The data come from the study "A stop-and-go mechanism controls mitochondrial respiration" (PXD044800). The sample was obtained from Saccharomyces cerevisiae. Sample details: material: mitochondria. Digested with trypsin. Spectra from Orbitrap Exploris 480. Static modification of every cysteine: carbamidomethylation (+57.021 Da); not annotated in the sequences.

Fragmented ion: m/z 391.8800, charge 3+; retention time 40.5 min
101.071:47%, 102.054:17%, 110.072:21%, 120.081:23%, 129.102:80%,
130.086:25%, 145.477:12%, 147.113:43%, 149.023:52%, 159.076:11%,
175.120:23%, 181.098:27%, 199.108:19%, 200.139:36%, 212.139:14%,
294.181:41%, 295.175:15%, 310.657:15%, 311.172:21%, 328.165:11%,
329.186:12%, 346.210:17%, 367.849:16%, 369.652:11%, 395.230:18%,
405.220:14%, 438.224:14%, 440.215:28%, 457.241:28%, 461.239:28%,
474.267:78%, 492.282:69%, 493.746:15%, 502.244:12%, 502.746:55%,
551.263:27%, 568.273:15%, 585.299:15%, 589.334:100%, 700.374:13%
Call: KAEQQPPTFK
Estimated confidence: 99%
Calculated mass: 1172.6190 Da
Error: -0.7 ppm
Explained intensity: 68%
Bonds covered: 8 of 9
Protein match: Holocytochrome-c synthase (CYC3, P06182)
Location: 203-212
Organism: Saccharomyces cerevisiae
Neutral mass: 1172.618 Da
Stretches of unproven order: K1-A2
Identified fragments: y1+ at 147.113 | y2+ at 294.181 | y3+ at 395.230 | y4+ at 492.282 | y5+ at 589.334 | y5++ at 295.175 | b2+ at 200.139 | b3+ at 329.186 | b4+ at 457.241 | b5+ at 585.299 | y1-H2O+ at 129.102 | y1-NH3+ at 130.086 | y4-H2O+ at 474.267 | y6-NH3+ at 700.374 | b3-H2O+ at 311.172 | b4-NH3+ at 440.215 | b5-NH3+ at 568.273 | int(PT-H2O) at 181.098 | int(PT) at 199.108 | imm(Q) at 101.071 | imm(E) at 102.054 | imm(F) at 120.081